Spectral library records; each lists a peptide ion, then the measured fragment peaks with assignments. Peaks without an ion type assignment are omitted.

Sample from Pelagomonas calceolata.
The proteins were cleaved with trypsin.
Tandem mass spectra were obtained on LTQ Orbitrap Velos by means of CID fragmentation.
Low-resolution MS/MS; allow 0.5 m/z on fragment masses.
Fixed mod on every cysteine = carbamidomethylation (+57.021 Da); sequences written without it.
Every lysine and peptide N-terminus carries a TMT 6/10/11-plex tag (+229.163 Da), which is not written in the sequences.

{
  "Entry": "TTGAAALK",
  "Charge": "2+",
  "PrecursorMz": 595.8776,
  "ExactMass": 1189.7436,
  "msms": {"303.22": [106, "a(1)"], "331.23": [329, "b(1)"], "376.29": [841, "y(1)"], "377.23": [166, "y(1) iso1"], "432.29": [171, "b(2)"], "489.37": [602, "y(2) or b(3)"], "532.34": [110, "a(4)"], "560.44": [999, "y(3)"], "561.46": [251, "y(3) iso1"], "631.45": [760, "y(4)"], "632.41": [304, "y(4) iso1"], "702.48": [559, "y(5)"], "703.53": [182, "y(5) iso1"], "759.53": [319, "y(6)"], "760.57": [169, "y(6) iso1"], "815.57": [292, "b(7)"], "816.70": [133, "b(7) iso1"], "860.60": [388, "y(7)"], "861.61": [205, "y(7) iso1"]}
}
Confidence: 0.99

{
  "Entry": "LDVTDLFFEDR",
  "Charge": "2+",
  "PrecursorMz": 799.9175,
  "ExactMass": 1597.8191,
  "msms": {"290.05": [104, "y(2)"], "315.23": [60, "a(1)"], "343.20": [111, "b(1)"], "458.24": [514, "b(2)"], "459.23": [114, "b(2) iso1"], "549.26": [55, "y(4)-17"], "557.37": [117, "b(3)"], "558.52": [33, "b(3) iso1"], "566.26": [46, "y(4)"], "658.40": [95, "b(4)"], "713.26": [62, "y(5)"], "755.53": [46, "b(5)-18"], "773.45": [999, "b(5)"], "774.43": [285, "b(5) iso1"], "826.46": [823, "y(6)"], "827.44": [313, "y(6) iso1"], "886.56": [223, "b(6)"], "887.54": [95, "b(6) iso1"], "923.49": [42, "y(7)-18"], "941.49": [63, "y(7)"], "942.55": [48, "y(7) iso1"], "1005.70": [40, "a(7)"], "1033.64": [218, "b(7)"], "1034.61": [101, "b(7) iso1"], "1042.51": [131, "y(8)"], "1043.45": [48, "y(8) iso1"], "1141.57": [320, "y(9)"], "1142.56": [199, "y(9) iso1"], "1180.73": [58, "b(8)"], "1181.63": [43, "b(8) iso1"], "1256.62": [141, "y(10)"], "1257.66": [85, "y(10) iso1"], "1309.80": [118, "b(9)"], "1310.79": [87, "b(9) iso1"], "1424.74": [233, "b(10)"], "1425.77": [182, "b(10) iso1"]}
}
Confidence: 0.99

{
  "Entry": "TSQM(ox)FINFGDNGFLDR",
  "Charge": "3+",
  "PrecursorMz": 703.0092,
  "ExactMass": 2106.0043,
  "msms": {"290.24": [45, "y(2)"], "403.25": [86, "y(3)"], "420.82": [147, "b(5)(2+)"], "520.96": [106, "y(9)(2+)"], "546.39": [146, "b(3)"], "550.34": [79, "y(4)"], "578.00": [157, "y(10)(2+)"], "608.06": [999, "b(8)(2+)"], "634.61": [77, "y(11)(2+)"], "636.57": [66, "b(9)(2+)"], "676.34": [86, "b(4)-17"], "721.49": [84, "y(6)"], "819.54": [42, "y(7)-17"], "836.50": [95, "y(7)"], "840.54": [255, "b(5)"], "841.57": [117, "b(5) iso1"], "853.02": [55, "b(13)(2+)"], "875.48": [50, "y(8)-18"], "893.56": [381, "y(8)"], "894.52": [144, "y(8) iso1"], "953.64": [203, "b(6)"], "954.60": [82, "b(6) iso1"], "1040.58": [104, "y(9)"], "1041.64": [51, "y(9) iso1"], "1067.71": [82, "b(7)"], "1137.61": [75, "y(10)-17"], "1154.66": [193, "y(10)"], "1155.65": [110, "y(10) iso1"]}
}
Confidence: 0.99

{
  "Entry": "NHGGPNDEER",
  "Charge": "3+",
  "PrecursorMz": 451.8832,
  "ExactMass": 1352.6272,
  "msms": {"175.02": [161, "y(1)"], "241.09": [477, "b(2)(2+)"], "269.62": [394, "b(3)(2+)"], "287.06": [51, "y(2)-17"], "298.12": [479, "b(4)(2+)"], "304.10": [563, "y(2)"], "316.09": [52, "a(1)"], "344.15": [332, "b(1)"], "380.14": [999, "y(6)(2+)"], "403.66": [134, "b(6)(2+)"], "408.70": [188, "y(7)(2+)"], "415.20": [110, "y(3)-18"], "461.41": [450, "b(7)(2+)"], "464.21": [117, "b(2)-17"], "481.24": [584, "b(2)"], "482.17": [133, "b(2) iso1"], "525.96": [562, "b(8)(2+)"], "538.26": [192, "b(3)"], "539.27": [53, "b(3) iso1"], "548.22": [257, "y(4)"], "549.13": [57, "y(4) iso1"], "578.30": [81, "b(4)-17"], "590.64": [181, "b(9)(2+)"], "595.28": [362, "b(4)"], "596.28": [101, "b(4) iso1"], "645.26": [55, "y(5)-17"], "662.25": [254, "y(5)"], "663.21": [72, "y(5) iso1"], "759.30": [292, "y(6)"], "760.35": [79, "y(6) iso1"], "816.35": [150, "y(7)"], "817.33": [59, "y(7) iso1"], "873.35": [76, "y(8)"]}
}
Confidence: 0.99

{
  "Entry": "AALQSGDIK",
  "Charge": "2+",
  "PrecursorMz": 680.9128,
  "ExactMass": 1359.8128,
  "msms": {"273.21": [54, "a(1)"], "301.16": [150, "b(1)"], "344.19": [44, "a(2)"], "358.18": [83, "y(1)-18"], "372.23": [238, "b(2)"], "376.22": [218, "y(1)"], "377.21": [54, "y(1) iso1"], "457.27": [49, "a(3)"], "485.30": [251, "b(3)"], "486.45": [53, "b(3) iso1"], "489.35": [999, "y(2)"], "490.34": [204, "y(2) iso1"], "585.38": [41, "a(4)"], "587.36": [48, "y(3)-17"], "604.25": [63, "y(3)"], "613.39": [226, "b(4)"], "614.57": [57, "b(4) iso1"], "700.42": [63, "b(5)"], "748.43": [244, "y(5)"], "749.44": [90, "y(5) iso1"], "757.53": [36, "b(6)"], "855.47": [41, "b(7)-17"], "858.48": [55, "y(6)-18"], "859.47": [112, "y(6)-17"], "872.47": [738, "b(7)"], "873.47": [259, "b(7) iso1"], "876.48": [102, "y(6)"], "985.61": [109, "b(8)"], "986.65": [40, "b(8) iso1"], "989.54": [96, "y(7)"], "990.50": [44, "y(7) iso1"], "1060.66": [108, "y(8)"], "1061.61": [67, "y(8) iso1"]}
}
Confidence: 0.99

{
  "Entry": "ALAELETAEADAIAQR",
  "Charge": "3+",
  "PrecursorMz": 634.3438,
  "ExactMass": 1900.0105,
  "msms": {"303.19": [167, "y(2)"], "374.25": [515, "y(3)"], "375.25": [74, "y(3) iso1"], "414.30": [29, "b(2)"], "479.38": [195, "b(7)(2+)"], "485.37": [73, "b(3)"], "487.35": [326, "y(4)"], "488.37": [93, "y(4) iso1"], "505.85": [632, "b(8)-18(2+)"], "523.42": [65, "y(10)(2+)"], "558.41": [169, "y(5)"], "559.38": [64, "y(5) iso1"], "570.57": [253, "b(9)-18(2+)"], "579.57": [874, "b(9)(2+)"], "586.47": [42, "a(4)"], "605.92": [84, "b(10)-18(2+)"], "663.51": [100, "b(11)-18(2+)"], "672.47": [157, "b(11)(2+)"], "673.40": [433, "y(6)"], "674.43": [158, "y(6) iso1"], "698.93": [83, "b(12)-18(2+)"], "708.14": [999, "b(12)(2+)"], "726.52": [30, "y(7)-18"], "727.58": [152, "b(5)"], "728.56": [51, "b(5) iso1"], "744.51": [253, "y(7)"], "745.49": [130, "y(7) iso1"], "764.51": [521, "b(13)(2+)"], "800.41": [480, "b(14)(2+)"], "856.60": [246, "b(6)"], "857.52": [77, "b(6) iso1"], "873.56": [241, "y(8)"], "874.57": [74, "y(8) iso1"], "944.58": [39, "y(9)"], "957.70": [111, "b(7)"], "958.70": [50, "b(7) iso1"], "1028.69": [63, "b(8)"], "1029.78": [31, "b(8) iso1"]}
}
Confidence: 0.99